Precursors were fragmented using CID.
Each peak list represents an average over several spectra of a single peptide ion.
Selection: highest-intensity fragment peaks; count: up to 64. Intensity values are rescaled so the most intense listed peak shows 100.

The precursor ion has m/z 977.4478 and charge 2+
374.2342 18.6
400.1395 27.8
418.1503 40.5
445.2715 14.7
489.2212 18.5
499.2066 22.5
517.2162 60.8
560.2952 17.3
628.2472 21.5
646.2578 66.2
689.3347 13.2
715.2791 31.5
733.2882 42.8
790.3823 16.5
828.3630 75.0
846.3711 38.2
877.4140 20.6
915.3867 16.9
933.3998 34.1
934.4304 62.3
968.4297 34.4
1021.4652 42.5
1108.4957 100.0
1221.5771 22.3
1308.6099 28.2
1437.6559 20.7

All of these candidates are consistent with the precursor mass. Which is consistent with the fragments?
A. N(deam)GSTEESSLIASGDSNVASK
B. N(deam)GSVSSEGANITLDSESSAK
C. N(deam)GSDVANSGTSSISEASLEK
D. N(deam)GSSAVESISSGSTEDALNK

The answer is D, N(deam)GSSAVESISSGSTEDALNK.

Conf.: 0.99
Peak annotations: 374.2342 = y3+ | 400.1395 = b5-H2O+ | 418.1503 = b5+ | 445.2715 = y4+ | 489.2212 = a6+ | 499.2066 = b6-H2O+ | 517.2162 = b6+ | 560.2952 = y5+ | 628.2472 = b7-H2O+ | 646.2578 = b7+ | 689.3347 = y6+ | 715.2791 = b8-H2O+ | 733.2882 = b8+ | 790.3823 = y7+ | 828.3630 = b9-H2O+ | 846.3711 = b9+ | 877.4140 = y8+ | 915.3867 = b10-H2O+ | 933.3998 = b10+ | 934.4304 = y9+ | 968.4297 = p-H2O++ | 1021.4652 = y10+ | 1108.4957 = y11+ | 1221.5771 = y12+ | 1308.6099 = y13+ | 1437.6559 = y14+